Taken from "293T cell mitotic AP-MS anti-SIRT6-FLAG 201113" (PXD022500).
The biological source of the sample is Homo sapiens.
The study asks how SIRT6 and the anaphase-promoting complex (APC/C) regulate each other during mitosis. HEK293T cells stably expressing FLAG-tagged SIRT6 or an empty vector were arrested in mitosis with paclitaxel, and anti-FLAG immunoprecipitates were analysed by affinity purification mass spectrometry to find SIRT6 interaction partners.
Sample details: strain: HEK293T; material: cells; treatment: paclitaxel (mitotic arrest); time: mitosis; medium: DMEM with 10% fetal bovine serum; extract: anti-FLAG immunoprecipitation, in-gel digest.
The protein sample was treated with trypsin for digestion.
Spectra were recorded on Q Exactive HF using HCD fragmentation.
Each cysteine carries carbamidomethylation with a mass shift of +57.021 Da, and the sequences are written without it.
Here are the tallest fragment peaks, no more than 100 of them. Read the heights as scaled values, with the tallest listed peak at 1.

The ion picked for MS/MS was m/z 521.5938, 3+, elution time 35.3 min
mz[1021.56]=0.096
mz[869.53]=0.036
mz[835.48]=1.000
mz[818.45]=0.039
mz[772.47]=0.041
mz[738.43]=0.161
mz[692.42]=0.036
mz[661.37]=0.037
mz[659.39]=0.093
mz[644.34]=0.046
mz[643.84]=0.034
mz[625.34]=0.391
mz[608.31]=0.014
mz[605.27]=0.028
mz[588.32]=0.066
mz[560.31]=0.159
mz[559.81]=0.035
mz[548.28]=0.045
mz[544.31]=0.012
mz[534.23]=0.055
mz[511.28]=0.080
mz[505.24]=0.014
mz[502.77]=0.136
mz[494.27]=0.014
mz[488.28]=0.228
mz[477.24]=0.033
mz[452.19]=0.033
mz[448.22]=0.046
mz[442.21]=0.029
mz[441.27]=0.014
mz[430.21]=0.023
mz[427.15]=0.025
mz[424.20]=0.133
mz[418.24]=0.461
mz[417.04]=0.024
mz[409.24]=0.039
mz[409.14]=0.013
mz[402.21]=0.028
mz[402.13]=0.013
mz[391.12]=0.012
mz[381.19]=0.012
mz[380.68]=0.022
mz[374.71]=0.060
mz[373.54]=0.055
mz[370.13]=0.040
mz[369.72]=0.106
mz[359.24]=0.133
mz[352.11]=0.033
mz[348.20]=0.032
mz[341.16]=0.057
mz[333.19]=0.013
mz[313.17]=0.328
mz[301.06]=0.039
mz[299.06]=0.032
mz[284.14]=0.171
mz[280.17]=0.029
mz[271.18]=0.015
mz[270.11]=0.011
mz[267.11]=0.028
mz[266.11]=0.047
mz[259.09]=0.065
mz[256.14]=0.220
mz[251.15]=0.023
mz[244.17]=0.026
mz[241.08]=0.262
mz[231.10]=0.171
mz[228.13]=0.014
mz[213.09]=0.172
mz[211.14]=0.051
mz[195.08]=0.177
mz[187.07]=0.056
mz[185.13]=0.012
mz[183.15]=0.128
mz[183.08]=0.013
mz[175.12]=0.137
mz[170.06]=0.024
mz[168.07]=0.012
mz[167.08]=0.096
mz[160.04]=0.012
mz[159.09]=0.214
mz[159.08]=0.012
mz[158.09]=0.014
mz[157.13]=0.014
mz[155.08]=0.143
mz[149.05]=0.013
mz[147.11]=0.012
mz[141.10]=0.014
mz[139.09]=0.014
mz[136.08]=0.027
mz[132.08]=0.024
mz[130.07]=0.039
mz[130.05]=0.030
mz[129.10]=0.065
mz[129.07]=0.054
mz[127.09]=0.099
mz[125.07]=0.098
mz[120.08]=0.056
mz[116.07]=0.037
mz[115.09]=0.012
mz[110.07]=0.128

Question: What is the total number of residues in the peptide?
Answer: It has 13 residues.

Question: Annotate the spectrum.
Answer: 835.48 y7, 418.24 y7++, 625.34 y5, 313.17 y5++, 241.08 b2-H2O, 488.28 y4, 256.14 int(PW-CO), 159.09 W immonium, 231.10 a2, 284.14 int(PW), 738.43 y6, 155.08 int(GP), 175.12 y1, 502.77 y8-NH3++, 359.24 y3, 183.15 int(PL-CO), 110.07 H immonium, 369.72 y6++, 127.09 int(GP-CO), 1021.56 y8, 511.28 y8++, 588.32 y10++, 259.09 b2, 341.16 int(GPW), 187.07 int(EG), 211.14 int(PL), 644.34 y11-H2O++ isotope, 548.28 int(PLHEA), 370.13 b3-H2O, 818.45 y7-NH3, 409.24 y7-H2O++, 559.81 y9++, 643.84 y11-H2O++, 477.24 int(PLHE), 348.20 int(PLH), 267.11 int(HE), 427.15 b4-H2O, 251.15 int(LH), 271.18 y2-NH3, 158.09 y1-NH3, 608.31 y5-NH3, 157.13 int(AL-CO), 381.19 int(PWP), 159.08 int(EG-CO), 185.13 int(AL)

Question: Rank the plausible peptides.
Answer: EEEGPWPLHEALR
Chance of being right: 0.99

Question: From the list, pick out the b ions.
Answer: b2.

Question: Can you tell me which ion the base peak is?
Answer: The peak at m/z 835.48 comes from y7, that is, the last 7 residues (PLHEALR), charge 1+.

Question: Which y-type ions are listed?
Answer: y1, y3, y4, y5, y6, y7, y8, y9 and y10.